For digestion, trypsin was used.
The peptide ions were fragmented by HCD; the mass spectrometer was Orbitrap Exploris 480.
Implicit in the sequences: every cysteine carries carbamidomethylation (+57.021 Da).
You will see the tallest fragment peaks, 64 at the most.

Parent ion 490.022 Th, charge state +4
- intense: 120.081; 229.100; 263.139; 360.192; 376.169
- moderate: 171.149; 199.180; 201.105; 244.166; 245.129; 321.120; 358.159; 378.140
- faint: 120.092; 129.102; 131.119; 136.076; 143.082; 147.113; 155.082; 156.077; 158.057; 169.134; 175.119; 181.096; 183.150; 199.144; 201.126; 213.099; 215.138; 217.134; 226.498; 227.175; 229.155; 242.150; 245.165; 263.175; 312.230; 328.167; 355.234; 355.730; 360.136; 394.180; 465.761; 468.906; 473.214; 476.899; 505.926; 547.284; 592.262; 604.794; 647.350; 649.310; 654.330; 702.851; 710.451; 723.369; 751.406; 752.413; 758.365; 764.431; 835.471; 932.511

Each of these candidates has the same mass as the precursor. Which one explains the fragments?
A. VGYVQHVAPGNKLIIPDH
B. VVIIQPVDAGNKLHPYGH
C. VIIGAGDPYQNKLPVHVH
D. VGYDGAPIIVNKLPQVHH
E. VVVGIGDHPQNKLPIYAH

Option B, VVIIQPVDAGNKLHPYGH. In terms of matched b and y ions, the counts are 2 for A, 12 for B, 1 for C, 1 for D and 3 for E.

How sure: high
Peak annotations:
immonium Y: 136.076
y1: 156.077
a2: 171.149
b2: 199.144
y2: 213.099
b3: 312.230
internal-IIQ: 355.234
y3: 376.169
y13 3+: 468.906
y4: 473.214
y10 2+: 547.284
y11 2+: 604.794
y12 2+: 654.330
y13 2+: 702.851
y6: 723.369
y14-NH3 2+: 758.365